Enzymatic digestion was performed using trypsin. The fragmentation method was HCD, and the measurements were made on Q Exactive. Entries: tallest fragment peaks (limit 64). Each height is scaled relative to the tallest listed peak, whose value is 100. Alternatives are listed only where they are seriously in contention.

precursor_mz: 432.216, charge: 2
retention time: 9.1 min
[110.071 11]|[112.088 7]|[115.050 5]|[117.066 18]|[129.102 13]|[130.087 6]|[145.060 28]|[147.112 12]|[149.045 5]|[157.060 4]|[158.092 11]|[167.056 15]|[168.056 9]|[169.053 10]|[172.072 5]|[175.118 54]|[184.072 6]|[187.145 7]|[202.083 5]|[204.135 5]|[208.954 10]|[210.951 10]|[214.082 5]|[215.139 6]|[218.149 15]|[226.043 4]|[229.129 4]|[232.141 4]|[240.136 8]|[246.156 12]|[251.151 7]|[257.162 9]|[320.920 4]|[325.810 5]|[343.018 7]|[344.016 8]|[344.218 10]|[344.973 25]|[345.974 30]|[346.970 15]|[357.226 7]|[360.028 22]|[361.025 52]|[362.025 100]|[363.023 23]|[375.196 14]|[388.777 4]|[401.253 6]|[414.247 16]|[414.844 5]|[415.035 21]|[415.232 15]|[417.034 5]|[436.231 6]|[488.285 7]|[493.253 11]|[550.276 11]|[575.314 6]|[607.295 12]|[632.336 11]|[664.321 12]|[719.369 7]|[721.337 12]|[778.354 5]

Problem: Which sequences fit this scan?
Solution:
1. SGSGSIEAR	99%

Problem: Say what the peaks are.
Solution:
| m/z | ion |
|---|---|
| 175.118 | y1 |
| 145.060 | b2 |
| 117.066 | a2 |
| 375.196 | y3 |
| 246.156 | y2 |
| 632.336 | y6 |
| 158.092 | y1-NH3 |
| 719.369 | y7 |
| 488.285 | y4 |
| 112.088 | imm. R-NH3 |
| 575.314 | y5 |
| 184.072 | int GSG-H2O |
| 214.082 | b3-H2O |
| 202.083 | int GSG |
| 229.129 | y2-NH3 |

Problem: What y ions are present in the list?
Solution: y1, y2, y3, y4, y5, y6 and y7.